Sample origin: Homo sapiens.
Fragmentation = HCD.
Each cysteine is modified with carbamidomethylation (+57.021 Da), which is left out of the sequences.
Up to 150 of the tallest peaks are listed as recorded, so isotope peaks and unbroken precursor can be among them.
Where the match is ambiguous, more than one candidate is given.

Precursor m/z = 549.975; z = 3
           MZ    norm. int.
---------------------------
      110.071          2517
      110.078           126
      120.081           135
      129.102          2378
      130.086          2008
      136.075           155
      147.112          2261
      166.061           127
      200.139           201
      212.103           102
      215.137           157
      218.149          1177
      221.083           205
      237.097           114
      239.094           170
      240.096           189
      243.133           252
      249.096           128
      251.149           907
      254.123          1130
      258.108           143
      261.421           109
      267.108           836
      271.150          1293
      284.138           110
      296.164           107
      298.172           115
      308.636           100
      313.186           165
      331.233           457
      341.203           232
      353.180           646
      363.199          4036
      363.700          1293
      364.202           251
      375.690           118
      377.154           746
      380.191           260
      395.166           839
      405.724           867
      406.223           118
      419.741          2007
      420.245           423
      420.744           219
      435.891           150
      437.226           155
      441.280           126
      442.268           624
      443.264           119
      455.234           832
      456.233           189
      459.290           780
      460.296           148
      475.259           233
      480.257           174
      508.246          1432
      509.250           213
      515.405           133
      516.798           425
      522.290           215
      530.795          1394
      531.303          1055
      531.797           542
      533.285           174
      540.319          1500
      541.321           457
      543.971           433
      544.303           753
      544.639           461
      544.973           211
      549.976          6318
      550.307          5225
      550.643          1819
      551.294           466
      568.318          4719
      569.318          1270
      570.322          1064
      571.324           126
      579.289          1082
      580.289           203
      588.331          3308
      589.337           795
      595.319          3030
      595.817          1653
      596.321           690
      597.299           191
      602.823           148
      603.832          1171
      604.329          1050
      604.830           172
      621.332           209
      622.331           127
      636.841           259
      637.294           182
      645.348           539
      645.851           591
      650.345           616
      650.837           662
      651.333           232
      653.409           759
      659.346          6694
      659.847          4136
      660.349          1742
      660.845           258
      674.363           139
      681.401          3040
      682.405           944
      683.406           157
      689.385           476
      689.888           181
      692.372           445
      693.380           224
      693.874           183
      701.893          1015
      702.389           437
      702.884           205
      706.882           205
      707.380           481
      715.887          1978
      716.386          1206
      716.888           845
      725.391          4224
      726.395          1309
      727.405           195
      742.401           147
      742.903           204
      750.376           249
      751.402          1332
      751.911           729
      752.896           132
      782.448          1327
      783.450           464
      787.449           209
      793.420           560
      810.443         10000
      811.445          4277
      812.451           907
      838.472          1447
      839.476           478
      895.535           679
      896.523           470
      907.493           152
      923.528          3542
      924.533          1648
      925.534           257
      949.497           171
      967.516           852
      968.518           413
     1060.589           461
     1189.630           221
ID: NRPSLLEIHEQLAK - confident, 99%
Modified residues: none; Theoretical neutral mass: 1646.9104 Da; Backbone bonds with an ion: 11 of 13; Protein match: Solute carrier family 12 member 1 (SLC12A1, Q13621); Protein positions: 127-140; Measured neutral mass: 1646.903 Da; Residues the ladder does not order: N1-R2, P3-S4
Marked peaks:
110.071 → imm(H)
129.102 → y1-H2O
130.086 → y1-NH3
147.112 → y1
200.139 → y2-H2O
215.137 → internal LE-CO
218.149 → y2
240.096 → internal EQ-H2O
243.133 → internal LE
249.096 → internal HE-H2O
251.149 → internal IH
254.123 → b2-NH3
258.108 → internal EQ
267.108 → internal HE
271.150 → b2
313.186 → internal QLA
331.233 → y3
341.203 → b6(2+)
363.199 → y6(2+)
363.700 → y6(2+) iso1
364.202 → y6(2+) iso2
377.154 → internal HEQ-H2O
380.191 → internal EIH
395.166 → internal HEQ
405.724 → b7(2+)
406.223 → b7(2+) iso1
419.741 → y7(2+)
420.245 → y7(2+) iso1
420.744 → y7(2+) iso2
437.226 → b4-H2O
441.280 → y4-H2O
442.268 → y4-NH3
455.234 → b4
456.233 → b4 iso1
459.290 → y4
460.296 → y4 iso1
475.259 → y8-H2O(2+)
508.246 → internal IHEQ
509.250 → internal IHEQ iso1
530.795 → b9(2+)
540.319 → a5
541.321 → a5 iso1
543.971 → precursor-H2O(3+)
544.303 → precursor-NH3(3+)
544.639 → precursor-NH3(3+) iso1
544.973 → precursor-NH3(3+) iso2
549.976 → precursor(3+)
550.307 → precursor(3+) iso1
550.643 → precursor(3+) iso2
568.318 → b5
569.318 → b5 iso1
588.331 → y5
589.337 → y5 iso1
595.319 → b10(2+)
595.817 → b10(2+) iso1
596.321 → b10(2+) iso2
650.345 → b11-H2O(2+)
650.837 → b11-NH3(2+)
651.333 → b11-NH3(2+) iso1
653.409 → a6
659.346 → b11(2+)
659.847 → b11(2+) iso1
660.349 → b11(2+) iso2
660.845 → b11(2+) iso3
681.401 → b6
682.405 → b6 iso1
683.406 → b6 iso2
689.385 → y12(2+)
689.888 → y12(2+) iso1
706.882 → b12-H2O(2+)
707.380 → y6-H2O
715.887 → b12(2+)
716.386 → b12(2+) iso1
716.888 → b12(2+) iso2
725.391 → y6
726.395 → y6 iso1
742.401 → b13-H2O(2+)
742.903 → b13-H2O(2+) iso1
751.402 → b13(2+)
751.911 → b13(2+) iso1
782.448 → a7
783.450 → a7 iso1
793.420 → b7-NH3
810.443 → b7
811.445 → b7 iso1
812.451 → b7 iso2
838.472 → y7
839.476 → y7 iso1
895.535 → a8
923.528 → b8
924.533 → b8 iso1
925.534 → b8 iso2
949.497 → y8-H2O
967.516 → y8
968.518 → y8 iso1
1060.589 → b9
1189.630 → b10